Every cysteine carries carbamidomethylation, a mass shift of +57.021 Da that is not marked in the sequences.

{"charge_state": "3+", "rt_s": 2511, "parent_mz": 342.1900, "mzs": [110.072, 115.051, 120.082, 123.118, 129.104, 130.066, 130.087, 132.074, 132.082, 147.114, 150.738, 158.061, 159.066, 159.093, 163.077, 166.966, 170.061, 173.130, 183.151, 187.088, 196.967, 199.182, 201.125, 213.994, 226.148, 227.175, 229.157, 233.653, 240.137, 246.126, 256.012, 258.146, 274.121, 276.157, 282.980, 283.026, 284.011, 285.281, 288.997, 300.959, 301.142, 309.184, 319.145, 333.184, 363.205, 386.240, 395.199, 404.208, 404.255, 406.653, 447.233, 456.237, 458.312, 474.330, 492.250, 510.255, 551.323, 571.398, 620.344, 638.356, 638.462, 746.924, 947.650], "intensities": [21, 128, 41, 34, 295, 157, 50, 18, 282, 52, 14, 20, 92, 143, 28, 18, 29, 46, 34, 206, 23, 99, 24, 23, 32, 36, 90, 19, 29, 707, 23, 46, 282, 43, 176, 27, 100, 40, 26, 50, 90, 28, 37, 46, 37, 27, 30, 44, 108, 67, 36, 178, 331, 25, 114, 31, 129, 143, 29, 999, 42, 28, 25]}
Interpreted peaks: 147.114 [y1 +K], 276.157 [y2 +E], 404.255 [y3 +K], 551.323 [y4 +F], 638.356 [y5 +S], 456.237 [y7++ +SW], 201.125 [b2 +IS], 129.104 [y1-H2O], 130.087 [y1-NH3], 258.146 [y2-H2O], 386.240 [y3-H2O], 620.344 [y5-H2O], 404.208 [y6-NH3++], 447.233 [y7-H2O++], 173.130 [a2], 363.205 [internal-SFK], 492.250 [internal-SFKE], 120.082 [imm. F], 159.093 [imm. W]
Candidate: ISWSFKEK (0.99)
PTMs: none
Formula: C49H73N11O13
Taxon: Homo sapiens
Observed mass: 1023.548 Da
Order not shown by the fragments: none

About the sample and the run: Source organism: Homo sapiens. Enzyme: trypsin. MS/MS fragmentation: HCD.